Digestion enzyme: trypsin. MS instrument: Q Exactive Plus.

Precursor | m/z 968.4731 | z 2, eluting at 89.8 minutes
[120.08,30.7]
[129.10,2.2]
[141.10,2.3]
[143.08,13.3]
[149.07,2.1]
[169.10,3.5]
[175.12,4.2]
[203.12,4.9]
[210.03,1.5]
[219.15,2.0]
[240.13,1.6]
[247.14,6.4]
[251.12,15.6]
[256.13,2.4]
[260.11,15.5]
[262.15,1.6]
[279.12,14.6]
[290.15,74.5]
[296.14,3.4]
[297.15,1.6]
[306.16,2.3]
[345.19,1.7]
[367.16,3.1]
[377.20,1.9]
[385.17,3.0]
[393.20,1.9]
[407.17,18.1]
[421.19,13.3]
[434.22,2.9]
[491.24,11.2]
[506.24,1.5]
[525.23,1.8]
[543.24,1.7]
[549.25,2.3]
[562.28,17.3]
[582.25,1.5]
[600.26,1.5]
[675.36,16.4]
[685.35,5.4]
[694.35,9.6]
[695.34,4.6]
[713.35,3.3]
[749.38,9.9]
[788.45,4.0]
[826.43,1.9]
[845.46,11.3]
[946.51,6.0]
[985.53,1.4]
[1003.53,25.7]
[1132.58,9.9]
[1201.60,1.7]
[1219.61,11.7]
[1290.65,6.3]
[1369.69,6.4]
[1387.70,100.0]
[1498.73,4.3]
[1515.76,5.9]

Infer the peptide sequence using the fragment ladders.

Taking the precursor at m/z 968.4731 with its charge of 2+, we get a neutral mass of 1934.932 Da.

Series: y; read from: C-terminus; start: water plus a proton (19.018):
y1 175.12: +156.10 = R
y2 306.16: +131.04 = M
y3 377.20: +71.04 = A
y4 434.22: +57.02 = G
y5 491.24: +57.02 = G
y6 562.28: +71.04 = A
y7 675.36: +113.08 = L/I
y8 788.45: +113.09 = L/I
y9 845.46: +57.01 = G
y10 946.51: +101.05 = T
y11 1003.53: +57.02 = G
y12 1132.58: +129.05 = E
y13 1219.61: +87.03 = S
y14 1290.65: +71.04 = A
y15 1387.70: +97.05 = P
y16 1515.76: +128.06 = Q
Subtract the last y ion from the whole peptide (MH+): 420.18 = a gap of unknown composition

b series (read from the N-terminus; start 1.007, a proton):
b? 143.08: +142.07 = maybe A + A
b? 290.15: +147.07 = F
b? 421.19: +131.04 = M
b? 549.25: +128.06 = Q

These singly charged ions give only part of the sequence: <gap 142.07>FMQPASEGTGLLAGGAMR. L is written for L/I.

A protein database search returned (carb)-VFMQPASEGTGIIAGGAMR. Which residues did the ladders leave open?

142.07: (carb)-V, 142.074 by calculation
The peptide's calculated mass is 1934.934 Da.

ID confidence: fairly confident
Peak identities:
y(15): 1387.70
b(2): 290.15
F immonium: 120.08
y(11): 1003.53
internal FMQ: 407.17
y(6): 562.28
y(7): 675.36
internal FM-CO: 251.12
internal MQ: 260.11
internal FM: 279.12
b(3): 421.19
b(1): 143.08
y(13): 1219.61
y(9): 845.46
y(5): 491.24
y(12): 1132.58
y(16)-H2O^2: 749.38
y(15)^2: 694.35
y(15)-H2O: 1369.69
y(14): 1290.65
y(10): 946.51
y(16): 1515.76
y(15)-H2O^2: 685.35
y(16)-NH3: 1498.73
y(1): 175.12
y(8): 788.45
internal PA: 169.10
internal PASE: 385.17
y(4): 434.22
internal PAS: 256.13
internal PA-CO: 141.10
y(2): 306.16
b(4): 549.25
a(3): 393.20
y(3): 377.20
y(13)-H2O: 1201.60
internal PASEGT: 543.24
internal QPA: 297.15
a(2): 262.15
y(11)-H2O: 985.53